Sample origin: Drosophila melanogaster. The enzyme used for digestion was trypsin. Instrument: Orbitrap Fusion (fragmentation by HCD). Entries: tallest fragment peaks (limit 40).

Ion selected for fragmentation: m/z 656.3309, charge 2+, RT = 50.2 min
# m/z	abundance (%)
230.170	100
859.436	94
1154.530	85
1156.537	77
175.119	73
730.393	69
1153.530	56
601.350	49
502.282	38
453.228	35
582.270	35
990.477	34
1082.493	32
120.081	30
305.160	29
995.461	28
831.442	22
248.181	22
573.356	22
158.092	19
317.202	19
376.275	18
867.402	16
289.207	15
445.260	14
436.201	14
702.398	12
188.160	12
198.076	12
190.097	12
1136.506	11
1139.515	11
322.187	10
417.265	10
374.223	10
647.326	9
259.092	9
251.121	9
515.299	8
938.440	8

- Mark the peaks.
  230.170 = whole tag, 859.436 = b7+, 175.119 = y1+, 730.393 = b6+, 601.350 = b5+, 502.282 = b4+, 453.228 = y3+, 582.270 = y4+, 990.477 = b8+, 120.081 = F immonium, 305.160 = y2-NH3+, 995.461 = y9+, 831.442 = a7+, 573.356 = a5+, 158.092 = y1-NH3+, 317.202 = b1+, 867.402 = y7+, 289.207 = a1+, 445.260 = b3+, 436.201 = y3-NH3+, 702.398 = a6+, 322.187 = y2+, 417.265 = a3+, 374.223 = b2+, 647.326 = parent-H2O++, 259.092 = int EE, 938.440 = y8+

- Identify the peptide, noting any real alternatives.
  [TMT6plex]-SGAGVEEMFR, very high, 99%

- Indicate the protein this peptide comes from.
  RabX6, isoform B (RabX6, M9PE35), residues 159 to 168.

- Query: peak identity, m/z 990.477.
  The m/z 990.477 peak is b8+, meaning the first 8 residues (SGAGVEEM), charge 1+.